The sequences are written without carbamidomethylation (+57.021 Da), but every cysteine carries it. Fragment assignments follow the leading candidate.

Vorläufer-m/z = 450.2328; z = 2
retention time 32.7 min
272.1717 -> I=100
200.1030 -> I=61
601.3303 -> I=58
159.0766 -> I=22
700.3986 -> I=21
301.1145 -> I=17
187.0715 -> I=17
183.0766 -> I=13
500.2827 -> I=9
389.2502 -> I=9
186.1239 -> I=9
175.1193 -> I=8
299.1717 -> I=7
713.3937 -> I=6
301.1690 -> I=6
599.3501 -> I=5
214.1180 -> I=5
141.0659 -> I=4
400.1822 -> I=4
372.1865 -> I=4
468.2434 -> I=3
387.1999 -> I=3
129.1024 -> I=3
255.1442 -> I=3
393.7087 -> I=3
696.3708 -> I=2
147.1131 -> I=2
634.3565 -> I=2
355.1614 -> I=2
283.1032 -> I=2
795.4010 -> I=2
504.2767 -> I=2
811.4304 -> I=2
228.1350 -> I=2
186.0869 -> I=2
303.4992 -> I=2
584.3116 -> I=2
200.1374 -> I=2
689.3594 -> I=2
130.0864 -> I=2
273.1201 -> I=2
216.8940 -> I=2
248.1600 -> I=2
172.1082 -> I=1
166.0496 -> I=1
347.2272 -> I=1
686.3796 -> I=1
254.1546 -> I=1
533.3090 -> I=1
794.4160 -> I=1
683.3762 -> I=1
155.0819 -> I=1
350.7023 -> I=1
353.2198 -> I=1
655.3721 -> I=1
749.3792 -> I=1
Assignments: 175.1193 = y1+ +R; 272.1717 = y2+ +P; 387.1999 = y3+ +D; 500.2827 = y4+ +I; 599.3501 = y5+ +V; 713.3937 = y6+ +N; 187.0715 = b2+ +DA; 301.1145 = b3+ +N; 400.1822 = b4+ +V; 255.1442 = y2-NH3+; 696.3708 = y6-NH3+; 283.1032 = b3-H2O+; 159.0766 = a2+; 273.1201 = a3+; 372.1865 = a4+; 186.0869 = internal-AN; 186.1239 = internal-NV-CO; 214.1180 = internal-NV
Rank 1: DANVIDPR
Estimated probability: 99%
Mods: none
Precursor error: +0.2 ppm
Intensity explained: 49%
Cleavages seen: 6 of 7
Source protein: Class II fructose-1,6-bisphosphate aldolase (fba, A0ABT6TRJ3)
Location: 250-257
Residues whose order the peaks leave open: D1-A2

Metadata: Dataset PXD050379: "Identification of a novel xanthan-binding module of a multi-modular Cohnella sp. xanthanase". Sample species: Cohnella sp. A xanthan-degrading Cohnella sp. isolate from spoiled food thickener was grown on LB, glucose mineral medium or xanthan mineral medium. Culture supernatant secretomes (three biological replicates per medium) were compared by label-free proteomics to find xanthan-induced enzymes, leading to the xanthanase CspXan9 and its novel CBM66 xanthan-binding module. Conditions of this sample: strain: 56 VKM B-36720; genome: JAZDQE000000000; material: culture supernatant (secretome); extract: in-gel tryptic digest. The proteins underwent trypsin digestion. Run on Q Exactive HF, fragmented with HCD.